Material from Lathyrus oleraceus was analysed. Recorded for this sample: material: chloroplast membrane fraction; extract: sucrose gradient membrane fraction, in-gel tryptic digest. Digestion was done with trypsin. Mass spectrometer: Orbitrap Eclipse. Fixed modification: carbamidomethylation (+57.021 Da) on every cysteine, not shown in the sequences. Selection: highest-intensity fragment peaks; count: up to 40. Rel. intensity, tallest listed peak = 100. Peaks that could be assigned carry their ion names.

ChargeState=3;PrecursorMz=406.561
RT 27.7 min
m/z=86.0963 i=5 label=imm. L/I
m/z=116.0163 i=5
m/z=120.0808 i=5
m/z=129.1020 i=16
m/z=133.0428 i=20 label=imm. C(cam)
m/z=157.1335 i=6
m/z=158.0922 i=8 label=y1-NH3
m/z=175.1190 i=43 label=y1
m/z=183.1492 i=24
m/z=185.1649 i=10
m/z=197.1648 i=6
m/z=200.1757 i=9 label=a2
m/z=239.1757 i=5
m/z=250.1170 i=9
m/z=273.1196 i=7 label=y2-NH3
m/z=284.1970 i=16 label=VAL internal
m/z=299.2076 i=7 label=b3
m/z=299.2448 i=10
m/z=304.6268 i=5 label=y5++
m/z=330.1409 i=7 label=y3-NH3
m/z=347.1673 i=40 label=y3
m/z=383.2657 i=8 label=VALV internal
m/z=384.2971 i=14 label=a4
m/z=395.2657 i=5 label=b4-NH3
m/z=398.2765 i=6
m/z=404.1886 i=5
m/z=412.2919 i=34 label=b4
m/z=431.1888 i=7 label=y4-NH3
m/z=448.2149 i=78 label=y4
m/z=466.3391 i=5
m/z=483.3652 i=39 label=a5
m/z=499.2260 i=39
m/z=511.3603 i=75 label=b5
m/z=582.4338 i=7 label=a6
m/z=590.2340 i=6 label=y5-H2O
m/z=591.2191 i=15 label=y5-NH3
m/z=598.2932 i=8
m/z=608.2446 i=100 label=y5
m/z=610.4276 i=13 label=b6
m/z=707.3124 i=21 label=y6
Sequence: KVALVVCTGDR 99%
Mods: only the fixed ones | Calculated mass: 1216.6598 Da | Cleavages seen: 7 of 10 | Measured neutral mass: 1216.661 Da | Order not fixed by the main ion series: K1-A3, G9-D10